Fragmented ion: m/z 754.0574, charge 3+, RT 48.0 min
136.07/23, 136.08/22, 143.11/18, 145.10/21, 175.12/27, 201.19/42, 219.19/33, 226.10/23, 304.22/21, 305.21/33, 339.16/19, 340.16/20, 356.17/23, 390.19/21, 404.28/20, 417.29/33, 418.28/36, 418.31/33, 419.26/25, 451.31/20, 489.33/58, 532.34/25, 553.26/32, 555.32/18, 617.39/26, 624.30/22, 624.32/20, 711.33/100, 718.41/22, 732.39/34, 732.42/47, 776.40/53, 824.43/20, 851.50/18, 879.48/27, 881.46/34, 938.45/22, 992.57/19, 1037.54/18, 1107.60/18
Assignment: (+304.21)-LAQDFLDSQNLSAYNTR (0.99)
Mods: an iTRAQ 8-plex tag on the N-terminus
Molecular formula: C91[13C]7H154N27[15N]O33
Theoretical neutral mass: 2259.1438 Da
Precursor mass error: +2.9 ppm
Intensity explained: 37%
Cleavages seen: 11 of 16
Measured neutral mass: 2259.150 Da
Interpreted peaks:
ion	m/z
y1	175.12
y4	553.26
y5	624.32
y6	711.33
y7	824.43
b2	489.33
b3	617.39
b4	732.42
b5	879.48
b6	992.57
b7	1107.60
tag ion	305.21

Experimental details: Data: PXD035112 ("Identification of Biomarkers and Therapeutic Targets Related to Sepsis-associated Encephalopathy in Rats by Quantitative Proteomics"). Organism(s): Rattus norvegicus. Sample conditions: strain: Sprague-Dawley; material: whole brain tissue; time: 24 h after surgery; mixed groups: cecal ligation and puncture sepsis and sham surgery. Protein digestion was performed with trypsin. MS/MS acquired on TripleTOF 5600.